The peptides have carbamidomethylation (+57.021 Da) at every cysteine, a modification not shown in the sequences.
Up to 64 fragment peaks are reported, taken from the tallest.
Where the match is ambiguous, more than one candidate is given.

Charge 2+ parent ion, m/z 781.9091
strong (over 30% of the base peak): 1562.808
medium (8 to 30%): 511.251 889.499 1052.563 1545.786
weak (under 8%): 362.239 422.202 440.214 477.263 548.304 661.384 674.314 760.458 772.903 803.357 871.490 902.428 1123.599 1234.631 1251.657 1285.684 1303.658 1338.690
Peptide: [Gln->pyro-Glu]-QISQAYEVLADSKK, secure
Formula: C69H111N17O24 | Theoretical neutral mass: 1561.7988 Da | Matched intensity: 95% | Bond coverage: 10 of 13 | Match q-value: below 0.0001 | Organism: Mus musculus | Precursor neutral mass: 1561.804 Da
Fragment ions: y3 = 362.239 | b4-H2O = 422.202 | b4 = 440.214 | y4 = 477.263 | b5 = 511.251 | y5 = 548.304 | y6 = 661.384 | b6 = 674.314 | y7 = 760.458 | p-H2O^2 = 772.903 | b7 = 803.357 | y8-H2O = 871.490 | y8 = 889.499 | b8 = 902.428 | y9 = 1052.563 | y10 = 1123.599 | y11-NH3 = 1234.631 | y11 = 1251.657 | y12 = 1338.690 | p = 1562.808

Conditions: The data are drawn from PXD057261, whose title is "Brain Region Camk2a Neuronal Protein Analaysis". Species: Mus musculus. Sample conditions: extract: BONCAT-labelled protein enrichment (DBCO beads). Protein digestion was performed with trypsin. Instrument: timsTOF Pro.